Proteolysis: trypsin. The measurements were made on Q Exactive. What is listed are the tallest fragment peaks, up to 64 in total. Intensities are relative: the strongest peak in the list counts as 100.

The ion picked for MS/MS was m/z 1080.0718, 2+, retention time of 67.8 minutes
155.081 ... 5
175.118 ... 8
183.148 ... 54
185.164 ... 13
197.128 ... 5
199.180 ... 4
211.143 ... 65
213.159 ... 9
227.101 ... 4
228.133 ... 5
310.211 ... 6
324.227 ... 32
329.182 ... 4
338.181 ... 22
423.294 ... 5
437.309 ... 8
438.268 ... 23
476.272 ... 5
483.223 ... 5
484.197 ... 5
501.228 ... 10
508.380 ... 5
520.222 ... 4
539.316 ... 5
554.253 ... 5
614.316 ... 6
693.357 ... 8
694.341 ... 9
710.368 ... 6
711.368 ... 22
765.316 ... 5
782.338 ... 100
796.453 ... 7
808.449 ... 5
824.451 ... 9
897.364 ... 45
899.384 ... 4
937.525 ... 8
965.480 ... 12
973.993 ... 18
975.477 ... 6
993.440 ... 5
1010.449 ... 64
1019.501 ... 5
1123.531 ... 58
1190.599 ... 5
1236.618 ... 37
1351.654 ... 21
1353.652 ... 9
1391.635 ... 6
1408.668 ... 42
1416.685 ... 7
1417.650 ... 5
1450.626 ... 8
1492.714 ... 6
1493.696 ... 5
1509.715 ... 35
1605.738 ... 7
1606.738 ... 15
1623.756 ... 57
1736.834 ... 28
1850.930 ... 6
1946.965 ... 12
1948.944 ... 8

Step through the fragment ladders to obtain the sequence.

Since the precursor at m/z 1080.0718 has charge 2+, its neutral mass is 2158.129 Da.

Beginning at water plus a proton (19.018), read the y ions from the C-terminus:
y1 175.118: +156.100 = R
y2 338.181: +163.063 = Y
y4 554.253: +216.072 = a gap consistent with D + T, or E + S
y(n) 782.338: +228.085 = a gap consistent with M + P, or N + N
y(n) 897.364: +115.026 = D
y(n) 1010.449: +113.085 = L/I
y(n) 1123.531: +113.082 = L/I
y(n) 1236.618: +113.087 = L/I
y(n) 1351.654: +115.036 = D
y(n) 1408.668: +57.014 = G
y(n) 1509.715: +101.047 = T
y(n) 1623.756: +114.041 = N
y(n) 1736.834: +113.078 = L/I
y(n) 1946.965: +210.131 = a gap consistent with L/I + P
Interval from the last y ion to the full peptide (MH+): 212.17 = a gap consistent with L/I + V

The b series is read from the N-terminus and starts from a proton (1.007):
b2 213.159: +212.152 = a gap consistent with L/I + V
b3 310.211: +97.052 = P
b4 423.294: +113.083 = L/I

These singly charged ions give only part of the sequence: {212.152}PLLNTGDLLLD{228.085}{216.072}YR. Read L as L or I.

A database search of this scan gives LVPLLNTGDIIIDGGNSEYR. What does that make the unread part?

Gap 212.152 -> LV (212.152)
Gap 228.085 -> GGN (228.086)
Gap 216.072 -> SE (216.075)
The peptide's calculated mass is 2158.127 Da.

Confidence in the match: 99%
Annotation: {"175.118": "y1 +R", "338.181": "y2 +Y", "554.253": "y4 +SE", "782.338": "y7 +GGN", "897.364": "y8 +D", "1010.449": "y9 +I", "1123.531": "y10 +I", "1236.618": "y11 +I", "1351.654": "y12 +D", "1408.668": "y13 +G", "1509.715": "y14 +T", "1623.756": "y15 +N", "1736.834": "y16 +L", "1946.965": "y18 +PL", "973.993": "y18^2", "213.159": "b2 +LV", "310.211": "b3 +P", "423.294": "b4 +L", "765.316": "y7-17", "1391.635": "y13-17", "1605.738": "y15-18", "1606.738": "y15-17", "965.480": "y18-17^2", "185.164": "a2", "183.148": "internal-PL-28", "197.128": "internal-VP", "211.143": "internal-PL", "228.133": "internal-LN", "324.227": "internal-PLL", "329.182": "internal-LNT", "438.268": "internal-PLLN", "539.316": "internal-PLLNT"}